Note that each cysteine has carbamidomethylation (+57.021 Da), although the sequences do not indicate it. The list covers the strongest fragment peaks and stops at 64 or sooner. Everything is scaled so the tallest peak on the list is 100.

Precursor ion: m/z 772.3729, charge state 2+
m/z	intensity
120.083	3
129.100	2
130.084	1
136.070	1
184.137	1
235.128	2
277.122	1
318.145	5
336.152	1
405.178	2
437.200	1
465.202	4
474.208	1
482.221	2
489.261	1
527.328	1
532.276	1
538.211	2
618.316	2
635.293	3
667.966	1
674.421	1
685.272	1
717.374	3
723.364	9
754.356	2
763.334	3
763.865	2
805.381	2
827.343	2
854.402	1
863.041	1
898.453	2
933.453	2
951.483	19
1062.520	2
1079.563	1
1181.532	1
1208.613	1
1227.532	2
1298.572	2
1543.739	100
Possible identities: {"STFEQPHVEGDAVK": 0.99}
Mass error: -0.1 ppm
Share of listed intensity explained: 77%
Order not fixed by the main ion series: S1-F3, P6-H7, G10-D11, V13-K14
Interpreted peaks:
489.261 → y5
618.316 → y6
717.374 → y7
951.483 → y9
1079.563 → y10
1208.613 → y11
336.152 → b3
465.202 → b4
1227.532 → b11
1298.572 → b12
130.084 → y1-NH3
1062.520 → y10-NH3
318.145 → b3-H2O
405.178 → b7-H2O²⁺
763.865 → parent-NH3²⁺
1543.739 → parent
120.083 → Imm-F

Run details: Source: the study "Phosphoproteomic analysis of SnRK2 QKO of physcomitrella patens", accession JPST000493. The sample: organism: Physcomitrella patens. Proteins were digested with trypsin. The mass spectrometer was TripleTOF 5600.